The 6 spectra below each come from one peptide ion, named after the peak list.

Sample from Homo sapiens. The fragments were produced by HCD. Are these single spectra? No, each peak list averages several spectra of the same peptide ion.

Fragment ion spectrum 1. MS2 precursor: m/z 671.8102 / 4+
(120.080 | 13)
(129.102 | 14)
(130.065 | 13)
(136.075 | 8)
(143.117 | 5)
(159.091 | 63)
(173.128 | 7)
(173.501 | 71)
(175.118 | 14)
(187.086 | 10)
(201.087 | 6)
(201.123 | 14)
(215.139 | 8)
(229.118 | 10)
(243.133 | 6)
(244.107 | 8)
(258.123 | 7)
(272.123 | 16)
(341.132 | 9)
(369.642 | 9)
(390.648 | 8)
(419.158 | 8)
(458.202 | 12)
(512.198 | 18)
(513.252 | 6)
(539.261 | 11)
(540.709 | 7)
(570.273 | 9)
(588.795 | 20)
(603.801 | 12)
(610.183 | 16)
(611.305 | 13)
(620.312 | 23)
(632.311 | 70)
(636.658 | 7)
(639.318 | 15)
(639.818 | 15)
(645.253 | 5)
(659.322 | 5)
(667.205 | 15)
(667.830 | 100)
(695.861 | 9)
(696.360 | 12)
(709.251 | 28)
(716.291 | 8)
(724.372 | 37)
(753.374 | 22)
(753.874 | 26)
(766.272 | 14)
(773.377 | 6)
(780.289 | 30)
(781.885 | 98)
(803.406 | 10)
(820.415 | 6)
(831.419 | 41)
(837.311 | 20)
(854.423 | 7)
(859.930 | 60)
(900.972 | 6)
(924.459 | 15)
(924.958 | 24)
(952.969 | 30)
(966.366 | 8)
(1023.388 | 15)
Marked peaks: immonium W = 159.091 | b2+ = 201.087 | int(DL-CO) = 201.123 | int(DL) = 229.118 | int(WG) = 244.107 | int(AW) = 258.123 | int(GVD) = 272.123 | int(WGVD) = 458.202 | y9++ = 539.261 | y5+ = 570.273 | y10++ = 588.795 | b5+ = 610.183 | y11++ = 632.311 | b6-CH4SO+ = 645.253 | y18+++ = 659.322 | y12++ = 667.830 | b6+ = 709.251 | b7-CH4SO+ = 716.291 | y13++ = 724.372 | y14-NH3++ = 773.377 | b7+ = 780.289 | y14++ = 781.885 | y7+ = 820.415 | y15++ = 831.419 | y16++ = 859.930 | y17++ = 952.969 | b8+ = 966.366 | b9+ = 1023.388
Ranking:
1. AEM[+15.9949]DM[+15.9949]VAWGVDLASVEQHINSHRG, probability 99%
Bond coverage: 14 of 23 | From protein: Desmoplakin (DSP, P15924) | Organism: Homo sapiens

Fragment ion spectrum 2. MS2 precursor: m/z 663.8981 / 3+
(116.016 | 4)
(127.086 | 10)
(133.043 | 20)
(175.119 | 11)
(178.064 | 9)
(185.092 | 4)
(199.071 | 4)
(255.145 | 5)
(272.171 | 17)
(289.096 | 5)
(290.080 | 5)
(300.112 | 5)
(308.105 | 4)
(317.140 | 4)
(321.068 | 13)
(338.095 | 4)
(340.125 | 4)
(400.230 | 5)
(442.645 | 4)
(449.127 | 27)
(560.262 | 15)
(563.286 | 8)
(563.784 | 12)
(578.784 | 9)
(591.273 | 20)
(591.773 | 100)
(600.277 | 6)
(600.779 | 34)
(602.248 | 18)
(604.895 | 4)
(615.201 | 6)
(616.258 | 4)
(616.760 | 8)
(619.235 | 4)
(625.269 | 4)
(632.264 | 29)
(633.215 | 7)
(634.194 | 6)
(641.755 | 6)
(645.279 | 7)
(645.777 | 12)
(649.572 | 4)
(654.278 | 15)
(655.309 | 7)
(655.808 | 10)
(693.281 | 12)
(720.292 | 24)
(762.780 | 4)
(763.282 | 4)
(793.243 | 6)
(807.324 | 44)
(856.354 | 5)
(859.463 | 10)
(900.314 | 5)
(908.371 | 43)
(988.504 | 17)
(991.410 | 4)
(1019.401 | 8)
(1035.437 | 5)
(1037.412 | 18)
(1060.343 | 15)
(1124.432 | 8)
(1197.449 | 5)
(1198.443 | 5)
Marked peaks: a1+ = 133.043 | y1+ = 175.119 | y2-NH3+ = 255.145 | y2+ = 272.171 | b2+ = 321.068 | y3+ = 400.230 | b3+ = 449.127 | y4+ = 560.262 | b5-H2O+ = 615.201 | b5+ = 633.215 | int(PSC[+57.0215]C[+57.0215]E) = 634.194 | y5+ = 720.292 | b6+ = 793.243 | y6+ = 807.324 | y7+ = 908.371 | y8-H2O+ = 1019.401 | y8+ = 1037.412 | y9+ = 1197.449 | y9+ iso1 = 1198.443
Ranking:
1. C[+57.0215]C[+57.0215]QPSC[+57.0215]C[+57.0215]ETSC[+57.0215]C[+57.0215]QPR, probability 99%
Bond coverage: 12 of 14 | From protein: Keratin-associated protein 1-5 (KRTAP1-5, Q9BYS1) | Organism: Homo sapiens

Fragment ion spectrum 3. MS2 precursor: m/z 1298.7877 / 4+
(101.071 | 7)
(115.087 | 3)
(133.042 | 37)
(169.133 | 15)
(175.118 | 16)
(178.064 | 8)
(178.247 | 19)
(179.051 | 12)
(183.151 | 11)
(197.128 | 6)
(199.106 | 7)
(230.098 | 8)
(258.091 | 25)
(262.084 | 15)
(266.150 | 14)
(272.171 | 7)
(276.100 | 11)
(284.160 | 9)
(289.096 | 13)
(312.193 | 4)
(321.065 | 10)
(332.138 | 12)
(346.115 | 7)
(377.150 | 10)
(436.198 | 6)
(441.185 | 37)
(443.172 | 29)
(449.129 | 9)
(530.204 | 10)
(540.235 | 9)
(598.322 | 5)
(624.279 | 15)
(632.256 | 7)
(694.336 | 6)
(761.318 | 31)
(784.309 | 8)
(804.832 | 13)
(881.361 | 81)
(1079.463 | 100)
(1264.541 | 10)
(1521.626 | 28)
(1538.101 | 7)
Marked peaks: immonium Q = 101.071 | immonium C(cam) = 133.042 | int(PV-CO) = 169.133 | y1+ = 175.118 | a2+ = 183.151 | int(PV) = 197.128 | int(PT) = 199.106 | int(C[+57.0215]P-CO) = 230.098 | int(C[+57.0215]P) = 258.091 | int(TC[+57.0215]) = 262.084 | int(PVS-H2O) = 266.150 | int(PVS) = 284.160 | int(C[+57.0215]Q) = 289.096 | b3+ = 312.193 | int(C[+57.0215]C[+57.0215]) = 321.065 | int(C[+57.0215]GQ) = 346.115 | y3+ = 436.198 | y7++ = 441.185 | int(PC[+57.0215]GQ) = 443.172 | int(C[+57.0215]C[+57.0215]Q) = 449.129 | y9++ = 540.235 | int(PVSVQS) = 598.322 | y5+ = 624.279 | b5+ = 632.256 | y13++ = 761.318 | y6+ = 784.309 | y14++ = 804.832 | y7+ = 881.361 | y9+ = 1079.463 | y11+ = 1264.541 | y13+ = 1521.626
Ranking:
1. PITC[+57.0215]C[+57.0215]PSSC[+57.0215]TAVVC[+57.0215]RPC[+57.0215]C[+57.0215]WATTC[+57.0215]C[+57.0215]QPVSVQSPC[+57.0215]GQPTPC[+57.0215]STTC[+57.0215]R, probability 90%
Bond coverage: 11 of 43 | From protein: Keratin-associated protein 2-2 (KRTAP2-2, Q9BYT5) | Organism: Homo sapiens

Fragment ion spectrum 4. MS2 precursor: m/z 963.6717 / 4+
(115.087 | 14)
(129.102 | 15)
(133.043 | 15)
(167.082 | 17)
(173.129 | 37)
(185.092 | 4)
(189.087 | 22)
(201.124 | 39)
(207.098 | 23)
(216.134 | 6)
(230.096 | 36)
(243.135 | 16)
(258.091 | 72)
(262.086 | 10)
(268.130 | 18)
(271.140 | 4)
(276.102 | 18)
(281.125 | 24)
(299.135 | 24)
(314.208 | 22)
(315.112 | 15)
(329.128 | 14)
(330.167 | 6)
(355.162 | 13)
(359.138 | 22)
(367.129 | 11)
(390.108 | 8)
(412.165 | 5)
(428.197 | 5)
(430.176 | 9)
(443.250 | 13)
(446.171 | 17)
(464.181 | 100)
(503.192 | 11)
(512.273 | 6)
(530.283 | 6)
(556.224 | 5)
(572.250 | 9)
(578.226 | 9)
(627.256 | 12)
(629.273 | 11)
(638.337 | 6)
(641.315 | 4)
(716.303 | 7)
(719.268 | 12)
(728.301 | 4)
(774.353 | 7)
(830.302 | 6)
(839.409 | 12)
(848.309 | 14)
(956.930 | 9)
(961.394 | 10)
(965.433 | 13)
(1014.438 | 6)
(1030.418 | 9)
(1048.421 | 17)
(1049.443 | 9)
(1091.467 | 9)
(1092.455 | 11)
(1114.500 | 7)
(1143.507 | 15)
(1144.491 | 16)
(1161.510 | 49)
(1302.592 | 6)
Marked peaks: immonium C(cam) = 133.043 | int(PS-H2O) = 167.082 | a2+ = 173.129 | int(PS) = 185.092 | y2-H2O+ = 189.087 | b2+ = 201.124 | y2+ = 207.098 | int(SK) = 216.134 | int(PC[+57.0215]-CO) = 230.096 | int(LE) = 243.135 | int(PC[+57.0215]) = 258.091 | int(C[+57.0215]T) = 262.086 | int(PSN-H2O) = 281.125 | int(PSN) = 299.135 | b3+ = 314.208 | int(GPC[+57.0215]) = 315.112 | int(PC[+57.0215]A) = 329.128 | int(LES) = 330.167 | int(PC[+57.0215]T) = 359.138 | y3+ = 367.129 | int(DC[+57.0215]N) = 390.108 | int(IGPC[+57.0215]) = 428.197 | int(PC[+57.0215]AT) = 430.176 | b4+ = 443.250 | y4-H2O+ = 446.171 | y4+ = 464.181 | int(DC[+57.0215]NL) = 503.192 | b5-H2O+ = 512.273 | b5+ = 530.283 | int(PSNPC[+57.0215]) = 556.224 | int(PC[+57.0215]LSN) = 572.250 | y5+ = 578.226 | int(PSNPC[+57.0215]A) = 627.256 | int(PIGPC[+57.0215]L) = 638.337 | b6-H2O+ = 641.315 | b7+ = 774.353 | b9-H2O+ = 1030.418 | b9+ = 1048.421 | y10+ = 1092.455 | b10-H2O+ = 1143.507 | b10-NH3+ = 1144.491 | b10+ = 1161.510 | y12+ = 1302.592
Ranking:
1. SLLESEDC[+57.0215]NLPSNPC[+57.0215]ATTNAC[+57.0215]SKPIGPC[+57.0215]LSNPC[+57.0215]TS, probability 90%
Bond coverage: 13 of 34 | From protein: Keratin, type I cuticular Ha1 (KRT31, Q15323) | Organism: Homo sapiens

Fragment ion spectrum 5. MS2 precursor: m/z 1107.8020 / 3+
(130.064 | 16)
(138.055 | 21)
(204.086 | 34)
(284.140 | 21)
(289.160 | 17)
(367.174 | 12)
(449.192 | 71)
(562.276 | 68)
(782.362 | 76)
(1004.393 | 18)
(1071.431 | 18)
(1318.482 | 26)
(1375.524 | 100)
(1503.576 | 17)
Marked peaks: int(PW) = 284.140 | y2+ = 289.160 | y3+ = 449.192 | y4+ = 562.276 | y6+ = 782.362 | b10-H2O+ = 1004.393 | y8+ = 1071.431 | y10+ = 1318.482 | y11+ = 1375.524 | y12+ = 1503.576
Ranking:
1. PSC[+57.0215]TTEGTTSPWTAIDLQGSC[+57.0215]C[+57.0215]EGYLC[+57.0215]NR, probability 90%
Bond coverage: 8 of 28 | From protein: Ly6/PLAUR domain-containing protein 5 (LYPD5, Q6UWN5) | Organism: Homo sapiens

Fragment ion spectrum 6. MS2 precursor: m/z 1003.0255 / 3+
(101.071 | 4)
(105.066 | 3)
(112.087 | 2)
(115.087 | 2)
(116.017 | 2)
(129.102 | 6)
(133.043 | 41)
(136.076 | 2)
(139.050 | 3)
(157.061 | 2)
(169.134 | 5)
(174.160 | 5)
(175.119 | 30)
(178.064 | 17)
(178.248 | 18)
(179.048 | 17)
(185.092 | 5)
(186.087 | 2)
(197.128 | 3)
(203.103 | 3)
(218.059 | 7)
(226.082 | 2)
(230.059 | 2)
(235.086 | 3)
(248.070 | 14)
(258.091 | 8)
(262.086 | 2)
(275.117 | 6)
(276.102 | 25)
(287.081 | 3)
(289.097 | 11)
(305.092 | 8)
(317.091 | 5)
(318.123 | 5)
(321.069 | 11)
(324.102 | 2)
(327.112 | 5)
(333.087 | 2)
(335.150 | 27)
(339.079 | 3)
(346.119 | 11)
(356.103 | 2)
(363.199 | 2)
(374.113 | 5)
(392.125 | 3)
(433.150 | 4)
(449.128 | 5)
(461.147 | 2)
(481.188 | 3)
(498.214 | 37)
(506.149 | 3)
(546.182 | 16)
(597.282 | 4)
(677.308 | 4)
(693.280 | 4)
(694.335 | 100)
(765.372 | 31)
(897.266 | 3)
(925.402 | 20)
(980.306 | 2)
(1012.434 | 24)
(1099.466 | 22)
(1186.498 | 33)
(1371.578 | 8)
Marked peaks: immonium Q = 101.071 | immonium R-NH3 = 112.087 | a1+ = 133.043 | immonium Y = 136.076 | int(PV-CO) = 169.134 | y1+ = 175.119 | int(GQ) = 186.087 | int(PV) = 197.128 | b2+ = 218.059 | int(SC[+57.0215]-H2O) = 230.059 | int(SC[+57.0215]) = 248.070 | b3-H2O+ = 287.081 | b3+ = 305.092 | y2-NH3+ = 318.123 | int(C[+57.0215]C[+57.0215]) = 321.069 | int(YC[+57.0215]) = 324.102 | y2+ = 335.150 | int(C[+57.0215]GQ) = 346.119 | b4-H2O+ = 374.113 | b4+ = 392.125 | int(SC[+57.0215]GQ) = 433.150 | y3-NH3+ = 481.188 | y3+ = 498.214 | int(C[+57.0215]C[+57.0215]GQ) = 506.149 | y4+ = 597.282 | y5-NH3+ = 677.308 | y5+ = 694.335 | y6+ = 765.372 | b8+ = 897.266 | y7+ = 925.402 | b9-H2O+ = 980.306 | y8+ = 1012.434 | y9+ = 1099.466 | y10+ = 1186.498 | y12+ = 1371.578
Ranking:
1. C[+57.0215]GSSC[+57.0215]C[+57.0215]GQTSC[+57.0215]GSSC[+57.0215]GQSSSC[+57.0215]APVYC[+57.0215]R, probability 99%
Bond coverage: 15 of 26